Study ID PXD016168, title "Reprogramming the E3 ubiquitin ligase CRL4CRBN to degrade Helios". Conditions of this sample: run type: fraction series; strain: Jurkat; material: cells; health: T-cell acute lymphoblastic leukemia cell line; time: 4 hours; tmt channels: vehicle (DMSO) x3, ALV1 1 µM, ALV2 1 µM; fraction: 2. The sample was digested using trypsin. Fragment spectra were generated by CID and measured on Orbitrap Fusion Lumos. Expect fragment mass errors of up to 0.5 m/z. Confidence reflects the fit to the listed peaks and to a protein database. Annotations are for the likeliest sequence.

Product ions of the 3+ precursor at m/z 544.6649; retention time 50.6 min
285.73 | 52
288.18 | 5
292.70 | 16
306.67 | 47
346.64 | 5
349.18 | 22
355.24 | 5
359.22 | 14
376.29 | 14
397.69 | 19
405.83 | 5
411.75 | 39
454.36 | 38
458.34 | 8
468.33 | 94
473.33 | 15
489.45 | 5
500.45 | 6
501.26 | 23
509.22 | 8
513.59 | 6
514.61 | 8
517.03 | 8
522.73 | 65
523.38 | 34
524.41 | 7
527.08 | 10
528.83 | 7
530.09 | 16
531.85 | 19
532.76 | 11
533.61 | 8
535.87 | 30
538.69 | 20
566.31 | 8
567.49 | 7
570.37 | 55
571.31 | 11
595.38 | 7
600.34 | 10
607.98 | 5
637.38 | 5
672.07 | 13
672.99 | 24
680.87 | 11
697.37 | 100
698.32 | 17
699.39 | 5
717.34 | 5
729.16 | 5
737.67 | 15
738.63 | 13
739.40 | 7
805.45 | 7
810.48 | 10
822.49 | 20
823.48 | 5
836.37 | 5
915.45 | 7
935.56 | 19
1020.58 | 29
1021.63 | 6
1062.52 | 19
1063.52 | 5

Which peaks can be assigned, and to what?
306.67  b3(2+)
349.18  y6(2+)
355.24  b4(2+)
405.83  y7(2+)
411.75  b5(2+)
468.33  b6(2+)
501.26  y4
517.03  b7(2+)
538.69  prec-18(3+)
566.31  b8(2+) or y10-18(2+)
595.38  b3-17
600.34  y5
607.98  b9-18(2+)
672.07  b10-18(2+)
680.87  b10(2+)
697.37  y6
698.32  y6 M+1
805.45  b5-17
810.48  y7
822.49  b5
823.48  b5 M+1
935.56  b6
1020.58  y9
1021.63  y9 M+1

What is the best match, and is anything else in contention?
(tmt)-RPEPIIPVTQPR - 0.99

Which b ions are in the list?
b3, b4, b5, b6, b7 and b10.